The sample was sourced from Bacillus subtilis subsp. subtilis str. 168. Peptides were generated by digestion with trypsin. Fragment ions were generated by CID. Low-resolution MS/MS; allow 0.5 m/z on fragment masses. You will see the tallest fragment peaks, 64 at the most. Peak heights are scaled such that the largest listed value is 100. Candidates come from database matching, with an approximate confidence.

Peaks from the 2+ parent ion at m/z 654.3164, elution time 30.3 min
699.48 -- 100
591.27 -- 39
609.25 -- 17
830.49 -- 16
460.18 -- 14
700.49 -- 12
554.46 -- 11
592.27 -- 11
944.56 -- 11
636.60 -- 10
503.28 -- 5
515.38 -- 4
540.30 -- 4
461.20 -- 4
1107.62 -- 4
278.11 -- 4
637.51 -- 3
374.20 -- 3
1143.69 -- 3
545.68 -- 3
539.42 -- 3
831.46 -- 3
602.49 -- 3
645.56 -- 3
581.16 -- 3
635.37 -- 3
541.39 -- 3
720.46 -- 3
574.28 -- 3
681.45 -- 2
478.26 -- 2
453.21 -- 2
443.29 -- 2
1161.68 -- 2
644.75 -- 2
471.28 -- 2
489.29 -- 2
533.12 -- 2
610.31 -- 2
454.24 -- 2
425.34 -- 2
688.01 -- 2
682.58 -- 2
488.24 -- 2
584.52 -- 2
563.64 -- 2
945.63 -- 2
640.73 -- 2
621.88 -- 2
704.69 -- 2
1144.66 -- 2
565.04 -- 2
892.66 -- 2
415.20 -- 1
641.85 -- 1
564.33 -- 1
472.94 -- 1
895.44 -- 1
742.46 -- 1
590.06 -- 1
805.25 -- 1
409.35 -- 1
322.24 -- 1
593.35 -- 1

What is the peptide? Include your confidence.
  EAYNMPVENIK (confidence 0.99)

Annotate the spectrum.
y3 +NIK	374.20
y4 +E	503.28
y5 +V	602.49
y6 +P	699.48
y7 +M	830.49
y8 +N	944.56
y9 +Y	1107.62
y9++	554.46
b4	478.26
b5 +M	609.25
y6-H2O	681.45
b4-H2O	460.18
b5-H2O	591.27
b10-H2O	1143.69
precursor-H2O++	645.56
b5 13C	610.31
y6 13C	700.49
y7 13C	831.46
y8 13C	945.63
b10-H2O 13C	1144.66

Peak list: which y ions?
y3, y4, y5, y6, y7, y8 and y9.

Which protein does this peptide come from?
Trigger factor (tig, P80698), residues 388 to 398.

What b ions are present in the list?
b4 and b5.

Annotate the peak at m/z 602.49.
m/z: 602.49 | Ion: y5 | Description: the last 5 residues (VENIK), charge 1+